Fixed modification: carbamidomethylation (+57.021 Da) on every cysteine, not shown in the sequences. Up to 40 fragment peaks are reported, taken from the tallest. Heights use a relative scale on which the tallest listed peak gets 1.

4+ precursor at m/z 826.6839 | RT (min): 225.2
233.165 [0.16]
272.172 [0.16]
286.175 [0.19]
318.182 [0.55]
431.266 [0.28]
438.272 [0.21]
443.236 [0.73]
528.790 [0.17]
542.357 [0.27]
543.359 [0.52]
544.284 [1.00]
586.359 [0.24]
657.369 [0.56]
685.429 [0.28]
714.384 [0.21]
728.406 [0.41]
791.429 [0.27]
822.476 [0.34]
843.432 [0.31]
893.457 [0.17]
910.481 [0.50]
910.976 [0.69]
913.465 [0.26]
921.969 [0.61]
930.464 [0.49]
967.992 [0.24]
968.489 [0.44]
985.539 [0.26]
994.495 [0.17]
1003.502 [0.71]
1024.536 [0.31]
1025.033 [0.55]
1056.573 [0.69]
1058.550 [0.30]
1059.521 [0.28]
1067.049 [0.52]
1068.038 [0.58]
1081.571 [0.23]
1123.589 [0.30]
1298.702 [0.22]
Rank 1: LPGAVIGVDYALEYGTDRLEIQSDALTGNPR (0.90)
Precursor error: +8.5 ppm; Explained intensity: 54%; Neutral mass: 3302.706 Da; Residues whose order the peaks leave open: L1-V5, I6-D9, L12-E13, T16-E20, G28-N29, P30-R31
Peaks accounted for: 544.284 y5 | 443.236 y4 | 1003.502 y18²⁺ | 1056.573 b11 | 921.969 y17²⁺ | 657.369 y6 | 1067.049 b20²⁺ | 930.464 y9 | 728.406 y7 | 822.476 b9 | 843.432 y8 | 1123.589 b21²⁺ | 913.465 y17-NH3²⁺ | 985.539 b10 | 1298.702 b13 | 438.272 b5 | 286.175 internal ALT | 994.495 y18-H2O²⁺ | 893.457 y16²⁺ | 272.172 y2

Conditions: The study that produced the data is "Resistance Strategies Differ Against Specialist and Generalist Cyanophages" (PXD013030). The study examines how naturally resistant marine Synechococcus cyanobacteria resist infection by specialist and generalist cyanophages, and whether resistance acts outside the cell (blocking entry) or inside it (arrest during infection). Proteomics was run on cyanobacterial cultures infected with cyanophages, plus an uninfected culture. Recorded for this sample: organism: Synechococcus; treatment: cyanophage infection. Cleavage enzyme: trypsin. Peptides were fragmented with HCD and the spectra were recorded on Q Exactive.